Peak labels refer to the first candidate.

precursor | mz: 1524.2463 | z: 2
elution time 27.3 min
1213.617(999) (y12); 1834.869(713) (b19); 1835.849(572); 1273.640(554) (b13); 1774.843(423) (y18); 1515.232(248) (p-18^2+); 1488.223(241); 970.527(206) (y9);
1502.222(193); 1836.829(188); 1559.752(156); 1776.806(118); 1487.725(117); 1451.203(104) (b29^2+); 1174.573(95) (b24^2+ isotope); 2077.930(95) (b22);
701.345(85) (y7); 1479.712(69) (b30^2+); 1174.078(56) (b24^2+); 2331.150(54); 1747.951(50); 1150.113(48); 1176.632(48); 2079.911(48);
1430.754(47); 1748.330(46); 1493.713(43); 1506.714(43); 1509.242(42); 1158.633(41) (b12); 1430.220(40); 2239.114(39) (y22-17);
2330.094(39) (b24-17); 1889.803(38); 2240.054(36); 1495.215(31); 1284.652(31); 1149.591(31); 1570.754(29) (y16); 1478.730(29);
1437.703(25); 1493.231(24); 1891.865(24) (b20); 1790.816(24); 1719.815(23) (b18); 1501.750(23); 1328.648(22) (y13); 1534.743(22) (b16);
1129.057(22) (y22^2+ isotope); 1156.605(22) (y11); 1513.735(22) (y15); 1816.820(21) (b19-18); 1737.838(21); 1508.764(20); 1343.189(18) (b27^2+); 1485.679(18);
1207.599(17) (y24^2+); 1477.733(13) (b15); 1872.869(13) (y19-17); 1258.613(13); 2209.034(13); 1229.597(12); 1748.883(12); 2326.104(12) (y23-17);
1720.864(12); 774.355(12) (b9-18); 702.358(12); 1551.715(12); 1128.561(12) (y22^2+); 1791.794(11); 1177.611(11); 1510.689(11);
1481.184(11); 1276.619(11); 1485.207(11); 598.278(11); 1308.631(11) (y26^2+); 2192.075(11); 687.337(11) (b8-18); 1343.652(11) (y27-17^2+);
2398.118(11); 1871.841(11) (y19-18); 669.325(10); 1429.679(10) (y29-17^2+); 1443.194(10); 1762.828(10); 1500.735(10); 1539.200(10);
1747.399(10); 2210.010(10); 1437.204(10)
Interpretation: ATATSTTASPLRDGFGGQDGGELRPLQSEGA
Confidence in the match: highly likely
Mods: none
Formula: C126H203N39O49
Theoretical neutral mass: 3046.4592 Da
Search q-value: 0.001
Protein: Prolyl hydroxylase EGLN2 (EGLN2, Q96KS0)
Residues: 66-96
Protein's organism: Homo sapiens
Specificity: one end was not made by the enzyme

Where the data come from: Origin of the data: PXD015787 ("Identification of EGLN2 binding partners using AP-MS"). The sample was obtained from Homo sapiens. Cleavage enzyme: trypsin. The mass spectrometer used was Q Exactive, with HCD as the fragmentation method.